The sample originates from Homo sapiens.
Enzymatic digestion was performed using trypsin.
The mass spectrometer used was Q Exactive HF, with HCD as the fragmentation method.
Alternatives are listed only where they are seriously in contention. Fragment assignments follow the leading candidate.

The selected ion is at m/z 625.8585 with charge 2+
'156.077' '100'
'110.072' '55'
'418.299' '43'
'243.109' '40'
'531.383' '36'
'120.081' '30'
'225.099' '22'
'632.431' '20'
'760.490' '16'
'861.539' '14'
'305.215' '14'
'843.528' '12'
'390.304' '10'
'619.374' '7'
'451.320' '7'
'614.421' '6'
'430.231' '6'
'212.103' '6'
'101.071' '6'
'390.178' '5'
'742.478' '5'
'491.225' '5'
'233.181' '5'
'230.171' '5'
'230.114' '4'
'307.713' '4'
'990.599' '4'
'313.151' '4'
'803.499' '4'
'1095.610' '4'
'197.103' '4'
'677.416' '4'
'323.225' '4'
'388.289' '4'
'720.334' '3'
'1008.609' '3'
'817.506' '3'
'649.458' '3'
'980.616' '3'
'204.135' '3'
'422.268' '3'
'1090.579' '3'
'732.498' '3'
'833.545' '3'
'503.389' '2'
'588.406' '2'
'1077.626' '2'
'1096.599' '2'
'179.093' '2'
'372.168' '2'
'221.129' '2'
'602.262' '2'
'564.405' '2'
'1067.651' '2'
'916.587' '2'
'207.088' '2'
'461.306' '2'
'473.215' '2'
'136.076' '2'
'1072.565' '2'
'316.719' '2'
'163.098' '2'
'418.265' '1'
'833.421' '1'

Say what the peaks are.
156.077 = y1+, 243.109 = y2+, 390.178 = y3+, 491.225 = y4+, 720.334 = y6+, 833.421 = y7+, 418.299 = b1+, 531.383 = b2+, 632.431 = b3+, 760.490 = b4+, 861.539 = b5+, 1008.609 = b6+, 225.099 = y2-H2O+, 372.168 = y3-H2O+, 473.215 = y4-H2O+, 602.262 = y5-NH3+, 614.421 = b3-H2O+, 742.478 = b4-H2O+, 843.528 = b5-H2O+, 990.599 = b6-H2O+, 1077.626 = b7-H2O+, 390.304 = a1+, 503.389 = a2+, 732.498 = a4+, 833.545 = a5+, 980.616 = a6+, 212.103 = int TQ-H2O, 230.114 = int TQ, 101.071 = immonium Q, 110.072 = immonium H, 120.081 = immonium F, 305.215 = whole tag

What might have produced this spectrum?
1) (tmtpro)-LITQTFSH (99%)

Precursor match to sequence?
Referenced to the computed m/z of 625.8568, the error is +2.7 ppm.

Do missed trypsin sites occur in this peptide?
No.